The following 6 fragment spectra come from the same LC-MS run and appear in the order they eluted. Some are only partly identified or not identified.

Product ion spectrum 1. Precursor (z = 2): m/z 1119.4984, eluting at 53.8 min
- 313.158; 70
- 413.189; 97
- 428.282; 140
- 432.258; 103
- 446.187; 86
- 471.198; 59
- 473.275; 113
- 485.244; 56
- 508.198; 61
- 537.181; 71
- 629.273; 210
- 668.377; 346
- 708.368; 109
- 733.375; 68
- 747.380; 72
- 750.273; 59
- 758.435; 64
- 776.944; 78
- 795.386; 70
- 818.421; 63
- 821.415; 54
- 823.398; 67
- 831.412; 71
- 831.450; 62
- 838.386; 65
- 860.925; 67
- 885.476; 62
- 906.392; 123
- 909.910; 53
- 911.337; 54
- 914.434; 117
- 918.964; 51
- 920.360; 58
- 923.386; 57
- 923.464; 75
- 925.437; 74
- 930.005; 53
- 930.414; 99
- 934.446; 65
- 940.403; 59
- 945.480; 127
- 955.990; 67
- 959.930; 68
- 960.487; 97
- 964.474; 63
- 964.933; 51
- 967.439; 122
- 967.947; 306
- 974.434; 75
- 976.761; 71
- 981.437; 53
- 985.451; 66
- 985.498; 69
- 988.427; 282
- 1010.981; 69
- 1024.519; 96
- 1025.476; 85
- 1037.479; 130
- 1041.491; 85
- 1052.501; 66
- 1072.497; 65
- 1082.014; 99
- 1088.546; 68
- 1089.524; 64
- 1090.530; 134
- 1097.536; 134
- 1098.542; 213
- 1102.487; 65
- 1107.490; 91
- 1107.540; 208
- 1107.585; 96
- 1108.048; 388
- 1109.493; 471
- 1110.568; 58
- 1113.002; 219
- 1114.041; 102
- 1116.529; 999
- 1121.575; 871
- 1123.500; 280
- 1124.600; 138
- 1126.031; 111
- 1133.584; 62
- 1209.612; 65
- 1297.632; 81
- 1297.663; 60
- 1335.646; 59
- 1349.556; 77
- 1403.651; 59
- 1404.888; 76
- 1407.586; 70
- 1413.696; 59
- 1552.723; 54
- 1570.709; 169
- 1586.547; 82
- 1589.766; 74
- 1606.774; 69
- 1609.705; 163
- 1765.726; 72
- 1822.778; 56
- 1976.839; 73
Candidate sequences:
1) TSDPLDGSM(ox)QTEESDRPLPF (0.90)
Precursor error: +1.3 ppm
Precursor neutral mass: 2236.982 Da
Stretches of unproven order: T1-S2, P4-D6, S8-M9, Q10-T11, S14-R16, P17-L18, P19-F20
Identified fragments: 473.275 [y4]; 831.450 [y7]; 960.487 [y8]; 1089.524 [y9]; 1552.723 [y13]; 1609.705 [y14]; 967.947 [y17++]; 1025.476 [y18++]; 629.273 [b6]; 920.360 [b9]; 1407.586 [b13]; 1765.726 [b16]; 988.427 [b18++]; 1072.497 [y9-NH3]; 923.386 [b17-NH3++]

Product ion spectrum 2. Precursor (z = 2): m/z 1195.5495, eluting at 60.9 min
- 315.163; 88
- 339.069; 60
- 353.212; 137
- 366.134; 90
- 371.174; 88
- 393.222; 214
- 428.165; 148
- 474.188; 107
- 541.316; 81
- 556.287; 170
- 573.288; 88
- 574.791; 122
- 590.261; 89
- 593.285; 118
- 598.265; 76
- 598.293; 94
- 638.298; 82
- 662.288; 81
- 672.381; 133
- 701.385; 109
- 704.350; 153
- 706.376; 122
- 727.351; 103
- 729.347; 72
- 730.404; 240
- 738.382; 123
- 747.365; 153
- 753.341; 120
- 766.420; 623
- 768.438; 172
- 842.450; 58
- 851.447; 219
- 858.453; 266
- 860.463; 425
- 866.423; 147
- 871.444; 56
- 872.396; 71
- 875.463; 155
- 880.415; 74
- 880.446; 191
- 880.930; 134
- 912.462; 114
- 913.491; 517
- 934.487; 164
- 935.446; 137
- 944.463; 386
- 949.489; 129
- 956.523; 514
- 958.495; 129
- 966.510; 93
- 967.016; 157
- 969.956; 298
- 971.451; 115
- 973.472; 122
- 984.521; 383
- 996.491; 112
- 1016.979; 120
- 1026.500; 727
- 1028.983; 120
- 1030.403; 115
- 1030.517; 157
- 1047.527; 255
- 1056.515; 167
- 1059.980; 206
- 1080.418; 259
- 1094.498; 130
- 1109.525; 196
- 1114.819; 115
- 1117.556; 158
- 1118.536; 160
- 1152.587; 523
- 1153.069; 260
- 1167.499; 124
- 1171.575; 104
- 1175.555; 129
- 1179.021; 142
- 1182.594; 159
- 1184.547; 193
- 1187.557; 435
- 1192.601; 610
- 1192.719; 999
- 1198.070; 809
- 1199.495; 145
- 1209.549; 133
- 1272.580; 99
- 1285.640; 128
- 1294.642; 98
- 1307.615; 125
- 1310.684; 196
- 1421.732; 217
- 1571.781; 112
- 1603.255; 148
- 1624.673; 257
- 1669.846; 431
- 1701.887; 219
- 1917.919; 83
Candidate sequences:
1) EAASN(deam)GNSSSSSPASAAFPLYFAR (0.75)
2) EAASNGN(deam)SSSSSPASAAFPLYFAR (0.10)
Precursor neutral mass: 2389.084 Da
Identified fragments (best match): 393.222 [y3]; 556.287 [y4]; 766.420 [y6]; 913.491 [y7]; 984.521 [y8]; 1310.684 [y12]; 1571.781 [y15]; 1059.980 [y21++]; 474.188 [b5]; 1080.418 [b12]; 1624.673 [b18]

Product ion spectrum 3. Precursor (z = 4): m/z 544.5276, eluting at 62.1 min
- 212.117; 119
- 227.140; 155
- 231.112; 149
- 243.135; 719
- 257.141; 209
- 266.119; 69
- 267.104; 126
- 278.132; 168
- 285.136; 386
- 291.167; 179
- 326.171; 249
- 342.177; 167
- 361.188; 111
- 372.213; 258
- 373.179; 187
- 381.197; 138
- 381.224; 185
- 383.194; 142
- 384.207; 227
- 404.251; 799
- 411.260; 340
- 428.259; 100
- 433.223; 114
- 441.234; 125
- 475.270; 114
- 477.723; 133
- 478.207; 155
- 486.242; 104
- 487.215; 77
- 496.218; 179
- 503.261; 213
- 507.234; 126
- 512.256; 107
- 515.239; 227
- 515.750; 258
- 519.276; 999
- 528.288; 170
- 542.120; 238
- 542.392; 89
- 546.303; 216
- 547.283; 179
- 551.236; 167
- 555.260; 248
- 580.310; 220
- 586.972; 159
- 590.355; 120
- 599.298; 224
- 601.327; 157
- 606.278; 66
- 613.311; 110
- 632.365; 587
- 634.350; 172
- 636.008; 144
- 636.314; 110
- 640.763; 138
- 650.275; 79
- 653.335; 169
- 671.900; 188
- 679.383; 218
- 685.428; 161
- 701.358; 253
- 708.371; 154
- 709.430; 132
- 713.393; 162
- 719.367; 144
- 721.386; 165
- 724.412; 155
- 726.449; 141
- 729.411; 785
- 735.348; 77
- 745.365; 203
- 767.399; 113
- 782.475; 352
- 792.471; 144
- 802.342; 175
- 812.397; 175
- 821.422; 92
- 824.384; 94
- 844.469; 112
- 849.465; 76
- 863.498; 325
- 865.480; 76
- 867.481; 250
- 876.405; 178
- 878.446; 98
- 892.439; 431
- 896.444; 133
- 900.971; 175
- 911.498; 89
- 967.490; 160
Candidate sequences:
1) (ac)-DLFHVLEHEFHPLDLGSK (0.30)
Precursor neutral mass: 2174.081 Da
Identified fragments: 291.167 [y3]; 404.251 [y4]; 519.276 [y5]; 632.365 [y6]; 729.411 [y7]; 555.260 [b4]; 278.132 [b4++]; 767.399 [b6]; 384.207 [b6++]; 896.444 [b7]; 636.314 [b5-H2O]; 878.446 [b7-H2O]; 243.135 [a2]; 326.171 [internal PLD]; 551.236 [internal HEFH]

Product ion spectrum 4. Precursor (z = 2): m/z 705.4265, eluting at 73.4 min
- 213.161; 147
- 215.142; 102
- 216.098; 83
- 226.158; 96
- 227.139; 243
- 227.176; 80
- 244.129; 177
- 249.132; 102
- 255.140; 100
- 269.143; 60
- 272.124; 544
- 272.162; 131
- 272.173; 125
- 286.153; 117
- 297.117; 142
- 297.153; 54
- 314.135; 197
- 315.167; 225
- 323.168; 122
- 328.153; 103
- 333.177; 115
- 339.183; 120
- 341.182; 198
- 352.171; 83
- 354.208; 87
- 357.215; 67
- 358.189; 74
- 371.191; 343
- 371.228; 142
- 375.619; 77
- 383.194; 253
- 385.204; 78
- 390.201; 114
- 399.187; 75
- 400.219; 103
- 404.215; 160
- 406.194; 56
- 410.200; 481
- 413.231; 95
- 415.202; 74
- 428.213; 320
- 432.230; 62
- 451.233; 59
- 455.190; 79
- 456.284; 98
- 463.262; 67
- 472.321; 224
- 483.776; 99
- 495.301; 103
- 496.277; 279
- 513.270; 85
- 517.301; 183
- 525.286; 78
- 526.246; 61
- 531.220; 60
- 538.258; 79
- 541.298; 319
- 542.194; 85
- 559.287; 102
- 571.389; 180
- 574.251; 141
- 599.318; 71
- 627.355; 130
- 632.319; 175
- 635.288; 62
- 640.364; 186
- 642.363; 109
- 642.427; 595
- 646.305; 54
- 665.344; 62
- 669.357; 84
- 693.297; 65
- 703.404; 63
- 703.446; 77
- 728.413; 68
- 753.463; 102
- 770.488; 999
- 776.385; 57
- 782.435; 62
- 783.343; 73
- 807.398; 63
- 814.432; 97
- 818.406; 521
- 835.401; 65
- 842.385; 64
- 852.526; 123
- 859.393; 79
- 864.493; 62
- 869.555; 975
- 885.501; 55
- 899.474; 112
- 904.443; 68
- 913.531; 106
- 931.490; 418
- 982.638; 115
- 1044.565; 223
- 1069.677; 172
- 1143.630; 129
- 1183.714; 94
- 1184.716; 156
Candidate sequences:
1) (+26)-LSNSLVQAVALLR (0.90)
Precursor error: -1.2 ppm
Precursor neutral mass: 1408.838 Da
Stretches of unproven order: L1-S2, A10-R13
Identified fragments: 472.321 [y4]; 571.389 [y5]; 642.427 [y6]; 770.488 [y7]; 869.555 [y8]; 982.638 [y9]; 1069.677 [y10]; 1183.714 [y11]; 227.139 [b2]; 341.182 [b3]; 428.213 [b4]; 541.298 [b5]; 640.364 [b6]; 753.463 [y7-NH3]; 852.526 [y8-NH3]; 627.355 [y12-NH3++]; 323.168 [b3-H2O]; 410.200 [b4-H2O]; 400.219 [a4]; 297.153 [internal NSL-H2O]; 315.167 [internal NSL]

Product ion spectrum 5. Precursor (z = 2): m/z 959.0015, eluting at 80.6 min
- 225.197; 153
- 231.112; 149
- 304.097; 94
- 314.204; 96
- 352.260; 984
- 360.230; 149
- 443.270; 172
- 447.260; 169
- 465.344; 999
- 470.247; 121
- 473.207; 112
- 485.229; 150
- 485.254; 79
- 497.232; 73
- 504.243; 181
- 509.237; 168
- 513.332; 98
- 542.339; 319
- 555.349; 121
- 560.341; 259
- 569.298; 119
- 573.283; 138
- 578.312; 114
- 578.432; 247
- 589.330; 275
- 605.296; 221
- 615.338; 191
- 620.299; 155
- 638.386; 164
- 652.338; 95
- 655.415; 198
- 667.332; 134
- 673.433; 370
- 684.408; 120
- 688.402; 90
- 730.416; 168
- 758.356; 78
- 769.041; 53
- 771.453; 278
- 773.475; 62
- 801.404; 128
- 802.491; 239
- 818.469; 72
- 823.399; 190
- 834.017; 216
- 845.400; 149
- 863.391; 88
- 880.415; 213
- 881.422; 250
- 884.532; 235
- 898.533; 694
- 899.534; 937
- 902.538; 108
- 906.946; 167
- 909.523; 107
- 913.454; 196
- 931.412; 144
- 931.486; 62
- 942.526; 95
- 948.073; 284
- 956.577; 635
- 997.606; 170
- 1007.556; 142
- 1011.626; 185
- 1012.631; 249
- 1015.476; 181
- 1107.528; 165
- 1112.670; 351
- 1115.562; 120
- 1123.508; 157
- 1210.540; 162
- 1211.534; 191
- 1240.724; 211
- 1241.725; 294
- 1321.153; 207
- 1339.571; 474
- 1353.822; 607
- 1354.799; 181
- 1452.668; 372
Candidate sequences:
1) (+26)-LLVIIESDQGAFTAEER (0.90)
Precursor error: -0.3 ppm
Precursor neutral mass: 1915.988 Da
Stretches of unproven order: L1-V3, A11-F12, A14-R17
Identified fragments: 504.243 [y4]; 605.296 [y5]; 823.399 [y7]; 880.415 [y8]; 1123.508 [y10]; 1210.540 [y11]; 1339.571 [y12]; 1452.668 [y13]; 352.260 [b3]; 465.344 [b4]; 578.432 [b5]; 909.523 [b8]; 863.391 [y8-NH3]; 225.197 [a2]; 1211.534 [y11 13C]

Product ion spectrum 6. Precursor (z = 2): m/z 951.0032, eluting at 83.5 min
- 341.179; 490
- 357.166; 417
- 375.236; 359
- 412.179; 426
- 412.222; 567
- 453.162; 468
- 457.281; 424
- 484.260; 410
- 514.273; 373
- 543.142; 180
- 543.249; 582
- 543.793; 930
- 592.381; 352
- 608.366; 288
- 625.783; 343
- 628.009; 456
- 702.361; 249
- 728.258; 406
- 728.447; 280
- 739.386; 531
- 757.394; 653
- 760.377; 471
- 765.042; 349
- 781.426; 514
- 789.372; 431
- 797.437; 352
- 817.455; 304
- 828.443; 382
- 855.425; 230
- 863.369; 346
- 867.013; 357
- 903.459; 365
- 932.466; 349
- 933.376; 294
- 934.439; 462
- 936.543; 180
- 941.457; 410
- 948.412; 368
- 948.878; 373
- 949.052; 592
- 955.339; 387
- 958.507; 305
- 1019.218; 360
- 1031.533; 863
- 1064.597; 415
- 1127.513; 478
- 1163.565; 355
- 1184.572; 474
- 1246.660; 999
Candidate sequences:
1) (+26)-TNVAMLTILQQLEMNR (0.40)
Precursor neutral mass: 1899.992 Da
Identified fragments: 1031.533 [y8]; 341.179 [b3]; 412.222 [b4]; 543.249 [b5]; 757.394 [b7]; 739.386 [b7-H2O]

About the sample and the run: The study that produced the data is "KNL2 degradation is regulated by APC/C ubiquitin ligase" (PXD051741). The analysed material came from Arabidopsis thaliana. The sample: extract: IgG bead affinity purification, in-gel tryptic digest. enzyme=trypsin. MS instrument: maXis.